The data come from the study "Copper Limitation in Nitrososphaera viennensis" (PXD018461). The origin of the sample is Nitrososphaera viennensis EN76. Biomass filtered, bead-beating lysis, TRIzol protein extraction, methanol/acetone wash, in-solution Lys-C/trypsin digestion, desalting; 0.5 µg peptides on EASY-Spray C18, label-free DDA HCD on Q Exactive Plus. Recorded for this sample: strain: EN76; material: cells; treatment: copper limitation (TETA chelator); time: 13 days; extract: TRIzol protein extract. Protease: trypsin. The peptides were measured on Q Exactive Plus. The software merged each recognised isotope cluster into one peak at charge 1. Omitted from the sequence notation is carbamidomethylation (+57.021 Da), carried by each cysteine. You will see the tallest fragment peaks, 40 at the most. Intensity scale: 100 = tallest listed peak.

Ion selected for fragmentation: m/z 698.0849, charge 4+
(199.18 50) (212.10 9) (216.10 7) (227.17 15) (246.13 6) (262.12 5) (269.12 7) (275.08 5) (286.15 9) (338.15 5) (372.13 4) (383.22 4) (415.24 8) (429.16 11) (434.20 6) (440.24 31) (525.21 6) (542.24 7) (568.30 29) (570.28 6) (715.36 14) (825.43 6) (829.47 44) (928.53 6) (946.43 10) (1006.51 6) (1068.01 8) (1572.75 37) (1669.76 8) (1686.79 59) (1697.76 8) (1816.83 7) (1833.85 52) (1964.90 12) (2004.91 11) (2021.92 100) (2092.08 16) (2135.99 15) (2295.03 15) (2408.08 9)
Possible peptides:
  IIGPNCIGMFNGANRLDCAFQGHAR [secure]
Modified residues: only the fixed ones | Theoretical neutral mass: 2788.3108 Da | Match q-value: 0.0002 | Protein's organism: Nitrososphaera viennensis | Precursor neutral mass: 2788.310 Da
Identified fragments:
y18	2021.92
y15	1686.79
y16	1833.85
a2	199.18
y14	1572.75
y4	440.24
y5	568.30
b2	227.17
y20	2295.03
y6	715.36
y17	1964.90
int. GPNC	429.16
y18-17	2004.91
y8	946.43
int. PN	212.10
y15-17	1669.76
y19^2+	1068.01
y16-17	1816.83
int. PNCIG	542.24
int. GPN	269.12
b8	825.43
int. FN	262.12
int. NC	275.08
int. PNC	372.13
y3	383.22